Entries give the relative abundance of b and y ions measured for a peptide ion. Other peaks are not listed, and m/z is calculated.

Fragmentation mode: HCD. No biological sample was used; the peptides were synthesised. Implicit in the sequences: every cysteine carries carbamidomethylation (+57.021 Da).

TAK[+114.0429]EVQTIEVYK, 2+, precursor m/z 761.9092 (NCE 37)
* 147.113 -> 54.00 y1;
* 173.092 -> 14.00 b2;
* 310.176 -> 100.00 y2;
* 386.203 -> 5.00 b6++;
* 409.245 -> 38.99 y3;
* 415.230 -> 74.02 b3;
* 538.287 -> 49.00 y4;
* 544.273 -> 15.00 b4;
* 643.341 -> 11.00 b5;
* 651.371 -> 20.00 y5;
* 675.867 -> 4.00 y10++;
* 752.419 -> 37.99 y6;
* 771.400 -> 5.00 b6;
* 872.447 -> 7.00 b7;
* 880.477 -> 29.00 y7;
* 979.546 -> 49.00 y8;
* 1108.589 -> 49.00 y9;
* 1114.574 -> 4.00 b9;
* 1350.726 -> 5.00 y10

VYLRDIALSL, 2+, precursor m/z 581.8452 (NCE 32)
* 132.102 -> 37.99 y1;
* 219.134 -> 87.99 y2;
* 263.139 -> 5.00 b2;
* 324.179 -> 2.00 b5++;
* 332.218 -> 4.00 y3;
* 380.721 -> 2.00 b6++;
* 416.240 -> 2.00 b7++;
* 516.298 -> 2.00 b9++;
* 532.324 -> 4.00 b4;
* 647.351 -> 13.00 b5;
* 760.435 -> 21.00 b6;
* 787.467 -> 5.00 y7;
* 831.472 -> 100.00 b7;
* 900.551 -> 14.00 y8;
* 944.556 -> 89.99 b8;
* 1031.588 -> 17.00 b9;
* 1063.615 -> 4.00 y9

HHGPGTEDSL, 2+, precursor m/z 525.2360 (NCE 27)
* 110.071 -> 6.00 imm(H);
* 132.102 -> 26.00 y1;
* 219.134 -> 49.00 y2;
* 275.125 -> 42.99 b2;
* 294.138 -> 5.00 b6++;
* 332.147 -> 9.00 b3;
* 334.161 -> 5.00 y3;
* 358.659 -> 18.01 b7++;
* 416.173 -> 100.00 b8++;
* 459.689 -> 85.99 b9++;
* 486.221 -> 6.00 b5;
* 587.268 -> 16.00 b6;
* 716.311 -> 34.01 b7;
* 718.325 -> 8.00 y7;
* 775.347 -> 10.00 y8;
* 831.338 -> 50.00 b8;
* 918.370 -> 31.01 b9

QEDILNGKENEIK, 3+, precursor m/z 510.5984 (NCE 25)
* 147.113 -> 8.00 y1;
* 258.108 -> 4.00 b2;
* 260.197 -> 17.00 y2;
* 409.224 -> 11.00 y7++;
* 466.246 -> 31.01 y8++;
* 503.282 -> 2.00 y4;
* 522.788 -> 100.00 y9++;
* 579.330 -> 17.00 y10++;
* 632.325 -> 7.00 y5;
* 635.799 -> 3.00 b11++;
* 636.843 -> 52.98 y11++;
* 692.341 -> 3.00 b12++;
* 701.365 -> 10.00 y12++;
* 817.441 -> 5.00 y7;
* 898.463 -> 2.00 b8;
* 931.484 -> 3.00 y8

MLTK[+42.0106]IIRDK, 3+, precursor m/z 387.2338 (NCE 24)
* 147.113 -> 5.00 y1;
* 245.132 -> 8.00 b2;
* 262.140 -> 2.00 y2;
* 407.761 -> 17.00 y6++;
* 418.241 -> 8.00 y3;
* 449.781 -> 3.00 b7++;
* 458.285 -> 100.00 y7++;
* 514.827 -> 74.02 y8++;
* 531.325 -> 14.00 y4;
* 644.409 -> 28.00 y5;
* 814.515 -> 9.00 y6;
* 915.562 -> 2.00 y7

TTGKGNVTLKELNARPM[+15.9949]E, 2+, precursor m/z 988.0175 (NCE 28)
* 203.103 -> 5.00 b2;
* 388.219 -> 15.00 b4;
* 392.149 -> 45.00 y3;
* 445.241 -> 16.00 b5;
* 548.250 -> 14.00 y4;
* 559.283 -> 36.01 b6;
* 619.287 -> 18.01 y5;
* 658.352 -> 58.98 b7;
* 659.345 -> 10.00 y11++;
* 733.330 -> 24.00 y6;
* 759.400 -> 17.00 b8;
* 765.901 -> 6.00 y13++;
* 792.447 -> 34.01 b15++;
* 794.412 -> 42.99 y14++;
* 846.414 -> 42.99 y7;
* 872.484 -> 36.01 b9;
* 886.970 -> 89.01 y16++;
* 937.494 -> 20.00 y17++;
* 975.456 -> 74.02 y8;
* 1000.579 -> 32.01 b10;
* 1103.551 -> 68.02 y9;
* 1129.621 -> 17.00 b11;
* 1216.635 -> 49.00 y10;
* 1317.683 -> 100.00 y11;
* 1356.748 -> 7.00 b13;
* 1416.752 -> 21.00 y12;
* 1427.785 -> 7.00 b14;
* 1530.794 -> 7.00 y13;
* 1583.886 -> 13.00 b15;
* 1587.816 -> 36.01 y14

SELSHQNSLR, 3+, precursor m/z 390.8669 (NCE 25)
* 175.119 -> 5.00 y1;
* 217.082 -> 31.01 b2;
* 375.235 -> 4.00 y3;
* 377.701 -> 54.98 y6++;
* 421.217 -> 52.98 y7++;
* 477.759 -> 100.00 y8++;
* 489.278 -> 11.00 y4;
* 542.281 -> 14.00 y9++;
* 617.337 -> 25.00 y5;
* 754.395 -> 5.00 y6;
* 841.427 -> 3.00 y7

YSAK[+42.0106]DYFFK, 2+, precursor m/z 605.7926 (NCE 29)
* 147.113 -> 29.00 y1;
* 251.103 -> 39.99 b2;
* 294.181 -> 30.00 y2;
* 441.250 -> 22.00 y3;
* 445.226 -> 12.00 y6++;
* 480.745 -> 23.00 y7++;
* 492.245 -> 3.00 b4;
* 524.261 -> 18.01 y8++;
* 604.313 -> 24.00 y4;
* 607.272 -> 10.00 b5;
* 719.340 -> 50.98 y5;
* 770.336 -> 2.00 b6;
* 889.445 -> 52.00 y6;
* 960.483 -> 100.00 y7;
* 1047.515 -> 91.99 y8

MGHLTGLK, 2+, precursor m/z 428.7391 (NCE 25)
* 147.113 -> 21.00 y1;
* 189.069 -> 5.00 b2;
* 260.197 -> 2.00 y2;
* 317.218 -> 6.00 y3;
* 326.128 -> 20.00 b3;
* 334.708 -> 100.00 y6++;
* 363.219 -> 47.00 y7++;
* 418.266 -> 17.00 y4;
* 439.212 -> 7.00 b4;
* 531.350 -> 29.00 y5;
* 540.260 -> 3.00 b5;
* 597.281 -> 10.00 b6;
* 668.409 -> 12.00 y6;
* 710.365 -> 14.00 b7;
* 725.430 -> 39.99 y7

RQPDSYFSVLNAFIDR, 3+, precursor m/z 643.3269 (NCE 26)
* 175.119 -> 20.00 y1;
* 285.167 -> 6.67 b2;
* 290.146 -> 10.67 y2;
* 403.230 -> 16.00 y3;
* 424.735 -> 8.00 y7++;
* 447.709 -> 8.00 b7++;
* 491.225 -> 20.00 b8++;
* 540.759 -> 8.00 b9++;
* 550.298 -> 48.00 y4;
* 584.279 -> 9.33 b5;
* 621.336 -> 36.01 y5;
* 689.841 -> 21.34 b12++;
* 735.378 -> 100.00 y6;
* 747.342 -> 49.34 b6;
* 848.462 -> 68.02 y7;
* 894.410 -> 17.33 b7;
* 947.531 -> 9.33 y8;
* 981.442 -> 29.32 b8;
* 1034.563 -> 16.00 y9;
* 1080.511 -> 42.68 b9;
* 1193.595 -> 6.67 b10

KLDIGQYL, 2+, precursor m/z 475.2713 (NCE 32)
* 132.102 -> 100.00 y1;
* 242.186 -> 5.00 b2;
* 264.163 -> 5.00 b5++;
* 295.165 -> 62.99 y2;
* 357.213 -> 22.00 b3;
* 470.297 -> 23.00 b4;
* 480.245 -> 5.00 y4;
* 527.319 -> 22.00 b5;
* 593.329 -> 4.00 y5;
* 655.377 -> 83.01 b6;
* 818.441 -> 31.01 b7

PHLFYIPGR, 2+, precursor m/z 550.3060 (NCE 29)
* 175.119 -> 5.00 y1;
* 235.119 -> 100.00 b2;
* 329.193 -> 13.00 y3;
* 348.203 -> 13.00 b3;
* 442.277 -> 6.00 y4;
* 495.271 -> 5.00 b4;
* 501.780 -> 49.00 y8++;
* 605.341 -> 24.00 y5;
* 658.335 -> 4.00 b5;
* 752.409 -> 68.02 y6;
* 771.419 -> 2.00 b6;
* 865.493 -> 87.01 y7;
* 1002.552 -> 4.00 y8

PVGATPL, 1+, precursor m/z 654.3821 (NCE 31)
* 197.128 -> 40.99 b2;
* 229.155 -> 73.00 y2;
* 254.150 -> 39.99 b3;
* 325.187 -> 75.00 b4;
* 330.202 -> 37.01 y3;
* 426.235 -> 100.00 b5;
* 523.287 -> 5.00 b6

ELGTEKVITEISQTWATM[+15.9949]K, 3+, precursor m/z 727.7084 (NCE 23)
* 147.113 -> 14.28 y1;
* 395.196 -> 42.85 y3;
* 466.233 -> 57.13 y4;
* 484.729 -> 28.56 y8++;
* 541.271 -> 28.56 y9++;
* 550.795 -> 57.13 b10++;
* 607.337 -> 28.56 b11++;
* 650.853 -> 14.28 b12++;
* 652.312 -> 100.00 y5;
* 753.360 -> 100.00 y6;
* 757.409 -> 28.56 b7;
* 765.406 -> 42.85 b14++;
* 870.493 -> 28.56 b8;
* 881.419 -> 57.13 y7;
* 893.965 -> 28.56 b16++;
* 968.451 -> 100.00 y8;
* 969.996 -> 57.13 y17++;
* 971.541 -> 28.56 b9;
* 1081.535 -> 28.56 y9;
* 1100.583 -> 85.69 b10;
* 1213.667 -> 28.56 b11